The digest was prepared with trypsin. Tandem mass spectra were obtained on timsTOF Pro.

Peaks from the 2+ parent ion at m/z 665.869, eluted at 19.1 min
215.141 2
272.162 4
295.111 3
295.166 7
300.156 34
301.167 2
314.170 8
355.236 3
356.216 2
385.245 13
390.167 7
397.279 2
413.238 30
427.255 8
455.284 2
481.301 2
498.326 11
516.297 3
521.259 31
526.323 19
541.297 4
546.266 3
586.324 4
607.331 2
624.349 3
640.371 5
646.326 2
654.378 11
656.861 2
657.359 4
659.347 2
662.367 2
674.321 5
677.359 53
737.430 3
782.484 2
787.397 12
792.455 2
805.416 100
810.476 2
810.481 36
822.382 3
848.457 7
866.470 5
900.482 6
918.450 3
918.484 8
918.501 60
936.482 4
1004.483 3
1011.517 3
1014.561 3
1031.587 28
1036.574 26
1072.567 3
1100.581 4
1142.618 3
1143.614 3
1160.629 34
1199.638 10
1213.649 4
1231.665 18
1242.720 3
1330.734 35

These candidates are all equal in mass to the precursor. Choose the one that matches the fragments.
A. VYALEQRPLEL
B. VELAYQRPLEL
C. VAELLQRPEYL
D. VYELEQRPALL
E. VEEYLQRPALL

(C)

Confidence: almost certain
Peak labels:
* 805.416 = y6
* 918.501 = y7
* 677.359 = y5
* 810.481 = b7
* 1330.734 = prec
* 1160.629 = y9
* 300.156 = b3
* 521.259 = y4
* 413.238 = b4
* 1031.587 = y8
* 1036.574 = b9
* 526.323 = b5
* 1231.665 = y10
* 385.245 = a4
* 498.326 = a5
* 654.378 = b6
* 1199.638 = b10
* 427.255 = internal-AELL
* 314.170 = internal-AEL
* 295.166 = y2
* 390.167 = internal-PEY
* 900.482 = y7-H2O
* 1213.649 = y10-H2O
* 657.359 = prec-NH3 2+
* 272.162 = a3
* 1014.561 = y8-NH3
* 1143.614 = y9-H2O 13C
* 516.297 = y8 2+
* 1142.618 = y9-H2O
* 546.266 = internal-RPEY
* 356.216 = internal-ELL
* 659.347 = y5-H2O
* 656.861 = prec-H2O 2+
* 782.484 = a7
* 607.331 = y10-H2O 2+